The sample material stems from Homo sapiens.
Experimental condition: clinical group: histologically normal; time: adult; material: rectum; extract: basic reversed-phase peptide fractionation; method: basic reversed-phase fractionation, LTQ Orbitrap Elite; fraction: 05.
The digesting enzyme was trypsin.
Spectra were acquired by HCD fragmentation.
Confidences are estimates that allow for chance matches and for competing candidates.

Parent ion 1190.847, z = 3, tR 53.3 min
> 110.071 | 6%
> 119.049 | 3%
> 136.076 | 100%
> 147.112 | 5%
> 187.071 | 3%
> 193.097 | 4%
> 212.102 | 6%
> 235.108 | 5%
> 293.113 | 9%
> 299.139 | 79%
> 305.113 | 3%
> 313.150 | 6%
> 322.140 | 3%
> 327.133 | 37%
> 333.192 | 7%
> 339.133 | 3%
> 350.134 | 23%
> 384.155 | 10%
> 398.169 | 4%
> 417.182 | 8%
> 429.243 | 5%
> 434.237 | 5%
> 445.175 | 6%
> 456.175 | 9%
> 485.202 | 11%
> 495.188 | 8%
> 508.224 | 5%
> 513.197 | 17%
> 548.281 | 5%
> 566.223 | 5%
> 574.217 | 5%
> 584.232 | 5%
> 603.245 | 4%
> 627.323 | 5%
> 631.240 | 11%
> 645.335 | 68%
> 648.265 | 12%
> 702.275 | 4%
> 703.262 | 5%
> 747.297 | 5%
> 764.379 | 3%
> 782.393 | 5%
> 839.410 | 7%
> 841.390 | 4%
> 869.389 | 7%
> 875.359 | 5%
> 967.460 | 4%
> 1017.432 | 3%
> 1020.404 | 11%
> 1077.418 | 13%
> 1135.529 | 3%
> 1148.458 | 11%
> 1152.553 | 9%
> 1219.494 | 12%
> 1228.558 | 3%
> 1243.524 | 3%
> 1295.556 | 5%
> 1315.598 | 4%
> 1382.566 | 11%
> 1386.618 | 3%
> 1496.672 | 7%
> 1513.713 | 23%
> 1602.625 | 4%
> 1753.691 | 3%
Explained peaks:
110.071 imm(H)
136.076 imm(Y)
147.112 y1
187.071 int EG
212.102 int PN
235.108 int YA
293.113 int YE
299.139 a2
313.150 int PNT
322.140 int TYG
327.133 b2
333.192 y2
350.134 int YEG
384.155 int GYY
398.169 int YYA
434.237 y3
456.175 b3
485.202 a4
495.188 b4-H2O
513.197 b4
548.281 y4
627.323 y5-H2O
645.335 y5
764.379 y6-H2O
782.393 y6
839.410 y7
1020.404 b9-H2O
1135.529 y10-NH3
1152.553 y10
1295.556 y24(2+)
1513.713 y13
Sequence: YYEGYYAAGPGYGGRN(deam)DSDPTYGQQGHPNTWK
Estimated confidence: high
Share of listed intensity explained: 72% | Cleavages seen: 13 of 31 | From protein: Lipoma-preferred partner (LPP, Q93052) | Position in protein: 296-327 | Organism: Homo sapiens | Stretches of unproven order: Y5-A8, G9-D19, P20-Y22, G23-Q25